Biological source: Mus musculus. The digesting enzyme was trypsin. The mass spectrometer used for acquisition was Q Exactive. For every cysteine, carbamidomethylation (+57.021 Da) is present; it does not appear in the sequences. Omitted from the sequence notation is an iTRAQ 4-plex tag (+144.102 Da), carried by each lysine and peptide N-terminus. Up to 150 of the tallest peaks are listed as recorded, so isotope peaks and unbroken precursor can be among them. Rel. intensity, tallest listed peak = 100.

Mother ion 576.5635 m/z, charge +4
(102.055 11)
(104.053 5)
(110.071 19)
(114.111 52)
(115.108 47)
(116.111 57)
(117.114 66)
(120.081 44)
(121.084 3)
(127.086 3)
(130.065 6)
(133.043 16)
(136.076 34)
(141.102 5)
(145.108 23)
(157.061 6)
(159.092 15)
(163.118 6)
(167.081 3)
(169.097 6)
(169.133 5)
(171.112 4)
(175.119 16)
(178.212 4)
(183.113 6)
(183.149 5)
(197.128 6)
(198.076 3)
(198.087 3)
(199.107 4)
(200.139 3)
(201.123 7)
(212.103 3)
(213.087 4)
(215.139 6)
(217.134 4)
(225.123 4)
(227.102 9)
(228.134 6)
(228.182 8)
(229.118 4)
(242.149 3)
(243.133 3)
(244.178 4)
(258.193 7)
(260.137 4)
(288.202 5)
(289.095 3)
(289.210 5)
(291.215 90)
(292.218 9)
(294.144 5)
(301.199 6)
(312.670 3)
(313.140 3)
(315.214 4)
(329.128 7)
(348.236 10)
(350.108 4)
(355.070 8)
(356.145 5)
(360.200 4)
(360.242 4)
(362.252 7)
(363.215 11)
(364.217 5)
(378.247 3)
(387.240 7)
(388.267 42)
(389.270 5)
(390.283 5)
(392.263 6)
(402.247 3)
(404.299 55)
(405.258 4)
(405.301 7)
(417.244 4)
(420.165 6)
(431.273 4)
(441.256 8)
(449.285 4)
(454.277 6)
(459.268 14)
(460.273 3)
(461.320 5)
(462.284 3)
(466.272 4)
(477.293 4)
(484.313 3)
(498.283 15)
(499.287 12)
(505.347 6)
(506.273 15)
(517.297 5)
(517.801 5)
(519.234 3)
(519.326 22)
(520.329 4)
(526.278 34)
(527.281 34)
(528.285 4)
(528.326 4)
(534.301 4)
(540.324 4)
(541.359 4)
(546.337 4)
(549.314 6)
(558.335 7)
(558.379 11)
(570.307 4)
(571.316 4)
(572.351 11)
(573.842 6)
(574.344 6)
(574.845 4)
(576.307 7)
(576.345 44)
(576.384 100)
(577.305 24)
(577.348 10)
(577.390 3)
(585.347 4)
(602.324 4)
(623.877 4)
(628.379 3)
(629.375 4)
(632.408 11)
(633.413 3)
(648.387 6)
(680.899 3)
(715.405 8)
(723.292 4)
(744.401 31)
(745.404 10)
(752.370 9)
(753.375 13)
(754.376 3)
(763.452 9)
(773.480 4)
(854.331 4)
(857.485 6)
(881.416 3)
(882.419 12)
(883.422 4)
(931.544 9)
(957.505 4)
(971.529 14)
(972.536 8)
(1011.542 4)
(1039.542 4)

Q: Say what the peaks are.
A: 104.05 (Imm-M); 114.11 (tag reporter); 115.11 (tag reporter); 116.11 (tag reporter); 117.11 (tag reporter); 133.04 (Imm-C(cam)); 145.11 (intact tag); 242.15 (IGA internal); 289.10 (GAC internal); 291.22 (y1+); 292.22 (y1+ 13C); 329.13 (ACP internal); 360.20 (b2+); 404.30 (y2+); 405.30 (y2+ 13C); 431.27 (a3+); 441.26 (b3-H2O+); 459.27 (b3+); 460.27 (b3+ 13C); 466.27 (y7++); 519.33 (y3+); 520.33 (y3+ 13C); 572.35 (b4+); 629.38 (b5+); 632.41 (y4+); 633.41 (y4+ 13C); 744.40 (b6+); 745.40 (b6+ 13C); 763.45 (y5+); 857.49 (b7+); 931.54 (y7+); 971.53 (b8+); 972.54 (b8+ 13C)

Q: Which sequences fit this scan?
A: QSVIGDINIGACPAMLDLK
Posterior probability: 0.99

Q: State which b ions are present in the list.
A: b2, b3, b4, b5, b6, b7 and b8.

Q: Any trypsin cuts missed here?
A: There are none.